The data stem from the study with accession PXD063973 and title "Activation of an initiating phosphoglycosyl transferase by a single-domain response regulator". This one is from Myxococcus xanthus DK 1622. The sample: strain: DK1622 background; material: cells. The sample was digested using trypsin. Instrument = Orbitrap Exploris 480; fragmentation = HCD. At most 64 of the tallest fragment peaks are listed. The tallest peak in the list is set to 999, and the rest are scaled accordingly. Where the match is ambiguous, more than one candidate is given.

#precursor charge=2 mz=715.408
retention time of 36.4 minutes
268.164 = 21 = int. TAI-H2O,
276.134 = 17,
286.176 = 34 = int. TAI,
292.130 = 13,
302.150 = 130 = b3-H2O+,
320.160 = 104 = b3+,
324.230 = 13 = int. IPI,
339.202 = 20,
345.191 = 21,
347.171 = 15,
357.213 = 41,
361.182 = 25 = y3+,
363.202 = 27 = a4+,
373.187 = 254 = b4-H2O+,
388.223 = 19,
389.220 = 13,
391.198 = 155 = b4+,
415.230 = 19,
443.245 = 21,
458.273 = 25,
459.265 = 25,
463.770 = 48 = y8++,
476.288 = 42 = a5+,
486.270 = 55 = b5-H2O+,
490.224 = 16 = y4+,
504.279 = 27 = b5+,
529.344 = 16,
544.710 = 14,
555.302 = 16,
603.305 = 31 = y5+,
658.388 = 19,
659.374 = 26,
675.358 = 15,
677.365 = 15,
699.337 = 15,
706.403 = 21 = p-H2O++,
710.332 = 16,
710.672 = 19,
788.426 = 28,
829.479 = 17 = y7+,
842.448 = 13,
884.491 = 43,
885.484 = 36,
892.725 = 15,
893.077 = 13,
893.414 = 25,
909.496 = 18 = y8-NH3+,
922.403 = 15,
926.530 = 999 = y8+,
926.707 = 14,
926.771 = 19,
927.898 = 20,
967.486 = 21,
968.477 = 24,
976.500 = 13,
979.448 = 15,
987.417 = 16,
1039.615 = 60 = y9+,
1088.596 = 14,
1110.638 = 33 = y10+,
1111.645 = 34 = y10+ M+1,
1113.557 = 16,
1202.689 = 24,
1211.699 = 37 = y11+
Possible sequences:
1. AFTAIPILLEGER (prob. 0.99)
Modifications: none | Formula: C66H108N16O19 | Monoisotopic mass: 1428.7977 Da | From protein: Aminotransferase, class I (MXAN_1560, Q1DC11) | Residues: 144-156